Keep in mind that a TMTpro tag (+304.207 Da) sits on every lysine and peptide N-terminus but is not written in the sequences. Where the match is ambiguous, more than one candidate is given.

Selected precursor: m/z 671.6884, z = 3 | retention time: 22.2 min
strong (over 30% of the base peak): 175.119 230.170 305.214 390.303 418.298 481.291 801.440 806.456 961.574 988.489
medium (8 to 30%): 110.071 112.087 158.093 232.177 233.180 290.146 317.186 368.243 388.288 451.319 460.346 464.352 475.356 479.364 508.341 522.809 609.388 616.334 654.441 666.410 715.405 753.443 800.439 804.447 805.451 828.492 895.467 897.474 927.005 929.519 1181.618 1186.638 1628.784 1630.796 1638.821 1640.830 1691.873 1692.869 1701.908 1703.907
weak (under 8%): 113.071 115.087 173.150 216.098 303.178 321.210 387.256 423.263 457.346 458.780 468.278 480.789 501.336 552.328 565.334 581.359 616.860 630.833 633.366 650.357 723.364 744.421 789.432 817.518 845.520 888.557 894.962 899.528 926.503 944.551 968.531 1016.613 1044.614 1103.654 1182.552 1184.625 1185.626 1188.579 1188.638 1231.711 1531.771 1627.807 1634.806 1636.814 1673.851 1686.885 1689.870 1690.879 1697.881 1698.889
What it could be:
#1 IM(ox)NEEDPEKQR, 0.99
Elemental formula: C72[13C]14H143N19[15N]4O29S; Theoretical neutral mass: 2012.0494 Da; Precursor mass error: -3.0 ppm; Intensity explained: 33%; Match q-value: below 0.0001; Source protein: PAT complex subunit CCDC47 (CCDC47, Q96A33); Protein's organism: Homo sapiens; Order not shown by the fragments: N3-D6, P7-E8
Annotation: 481.291 (y5²⁺), 175.119 (y1), 390.303 (a1), 961.574 (y5), 305.214 (tag ion), 988.489 (b6-CH4SO), 418.298 (b1), 1692.869 (b9-H2O), 112.087 (imm(R-NH3)), 158.093 (y1-NH3), 368.243 (y3²⁺), 744.421 (b4-CH4SO), 650.357 (precursor-CH4SO³⁺), 303.178 (y2), 1531.771 (y10-CH4SO), 944.551 (y5-NH3), 565.334 (b2), 501.336 (b2-CH4SO)

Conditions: The sample was taken from Homo sapiens. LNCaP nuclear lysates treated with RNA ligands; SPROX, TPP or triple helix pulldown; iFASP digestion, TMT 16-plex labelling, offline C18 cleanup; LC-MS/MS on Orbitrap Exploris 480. Sample conditions: strain: LNCaP; material: nuclear lysate. Protein cleavage by trypsin. Instrument = Orbitrap Exploris 480; fragmentation = HCD.